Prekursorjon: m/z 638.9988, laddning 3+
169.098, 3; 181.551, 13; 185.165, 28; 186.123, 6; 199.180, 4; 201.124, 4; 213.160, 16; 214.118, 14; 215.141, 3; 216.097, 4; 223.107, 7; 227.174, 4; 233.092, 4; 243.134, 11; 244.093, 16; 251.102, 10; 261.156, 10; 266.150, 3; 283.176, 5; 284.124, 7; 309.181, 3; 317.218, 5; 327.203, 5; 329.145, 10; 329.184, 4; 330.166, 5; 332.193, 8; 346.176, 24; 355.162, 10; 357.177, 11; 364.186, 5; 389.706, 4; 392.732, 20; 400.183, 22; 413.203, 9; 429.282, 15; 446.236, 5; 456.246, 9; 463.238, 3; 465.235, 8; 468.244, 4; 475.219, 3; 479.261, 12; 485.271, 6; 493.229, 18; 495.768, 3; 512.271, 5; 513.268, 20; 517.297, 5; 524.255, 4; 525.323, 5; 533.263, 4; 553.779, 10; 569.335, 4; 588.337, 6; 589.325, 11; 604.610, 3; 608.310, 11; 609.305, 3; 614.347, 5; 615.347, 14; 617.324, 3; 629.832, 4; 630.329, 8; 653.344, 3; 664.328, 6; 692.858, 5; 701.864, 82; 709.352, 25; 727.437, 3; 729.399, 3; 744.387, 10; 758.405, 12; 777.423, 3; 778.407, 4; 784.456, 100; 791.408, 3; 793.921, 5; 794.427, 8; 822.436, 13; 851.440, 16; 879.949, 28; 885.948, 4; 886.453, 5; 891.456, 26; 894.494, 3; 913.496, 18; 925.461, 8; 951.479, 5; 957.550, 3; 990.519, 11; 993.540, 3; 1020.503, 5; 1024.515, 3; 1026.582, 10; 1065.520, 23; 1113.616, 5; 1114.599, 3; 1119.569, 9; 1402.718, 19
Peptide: [+57.0215]-VGDAIPSVEVFEGEPGKK
Estimated confidence: 80%
Neutral mass: 1913.975 Da
Peak labels: 701.864 = y13²⁺ | 879.949 = y17²⁺ | 891.456 = y8 | 400.183 = b4 | 513.268 = b5 | 1402.718 = y13 | 244.093 = internal-GDA | 851.440 = y16²⁺ | 429.282 = y4 | 214.118 = b2 | 615.347 = y6 | 758.405 = y14²⁺ | 990.519 = y9 | 357.177 = internal-GDAI | 744.387 = y7 | 329.145 = b3 | 413.203 = internal-PSVE | 1119.569 = y10 | 925.461 = b9 | 794.427 = y15²⁺ isotope | 284.124 = internal-GEP | 485.271 = a5 | 186.123 = a2 | 692.858 = y13-H2O²⁺ | 283.176 = internal-PGK | 512.271 = internal-PSVEV | 446.236 = y8²⁺ | 793.921 = y15²⁺ | 364.186 = y7-NH3²⁺ | 778.407 = b8-H2O | 495.768 = y9²⁺ | 653.344 = y12²⁺

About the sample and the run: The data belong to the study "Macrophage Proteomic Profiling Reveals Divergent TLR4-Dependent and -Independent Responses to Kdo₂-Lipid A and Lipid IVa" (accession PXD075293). In terms of species, the sample is from Mus musculus. Experimental condition: strain: immortalized bone-marrow-derived macrophages (iBMDM); material: cells; genotype: wild type; treatment: Pam3CSK4 priming then transfected Kdo2-lipid A (double stimulation); time: 6 h priming then 24 h transfection. The sample was digested using trypsin. Note that the data were acquired on LTQ Orbitrap Elite with HCD fragmentation.